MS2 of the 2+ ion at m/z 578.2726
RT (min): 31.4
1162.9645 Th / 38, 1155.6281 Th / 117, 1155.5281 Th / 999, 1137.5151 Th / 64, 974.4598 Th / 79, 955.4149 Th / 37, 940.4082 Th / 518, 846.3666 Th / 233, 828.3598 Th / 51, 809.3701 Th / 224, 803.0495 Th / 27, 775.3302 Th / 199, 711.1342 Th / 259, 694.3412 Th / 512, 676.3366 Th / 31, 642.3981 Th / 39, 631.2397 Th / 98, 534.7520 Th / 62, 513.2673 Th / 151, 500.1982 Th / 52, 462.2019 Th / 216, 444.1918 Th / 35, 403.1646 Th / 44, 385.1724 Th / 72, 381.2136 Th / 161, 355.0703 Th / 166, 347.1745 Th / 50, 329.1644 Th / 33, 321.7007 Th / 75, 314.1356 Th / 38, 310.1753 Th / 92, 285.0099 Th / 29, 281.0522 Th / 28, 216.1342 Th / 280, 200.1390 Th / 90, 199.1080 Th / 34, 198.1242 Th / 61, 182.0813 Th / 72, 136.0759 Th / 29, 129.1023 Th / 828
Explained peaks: {"y1": 182.0813, "y2": 310.1753, "y3": 381.2136, "y6": 694.3412, "y7": 809.3701, "y8": 940.4082, "y9++": 534.7520, "b2": 216.1342, "b3": 347.1745, "b4": 462.2019, "b7": 775.3302, "b8": 846.3666, "b9": 974.4598, "y6-H2O": 676.3366, "b2-H2O": 198.1242, "b2-NH3": 199.1080, "b3-H2O": 329.1644, "b4-H2O": 444.1918, "b8-H2O": 828.3598, "p": 1155.5281, "int AK": 200.1390, "int DPT": 314.1356, "int PTDA": 385.1724, "int PTDAK": 513.2673, "immonium Y": 136.0759}
Best candidate: SKMDPTDAKY - very strong, 99%
Chemical formula: C49H78N12O18S
Cleavages seen: 7 of 9
Protein match: Hsp90 co-chaperone Cdc37 (CDC37, Q16543)
Residues: 322-331
Organism: Homo sapiens
Observed mass: 1154.531 Da

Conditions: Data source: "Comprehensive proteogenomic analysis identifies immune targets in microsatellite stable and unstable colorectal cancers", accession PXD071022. This one is from Homo sapiens. Note that the peptides were measured with no protease digestion. MS/MS acquired on Orbitrap Ascend.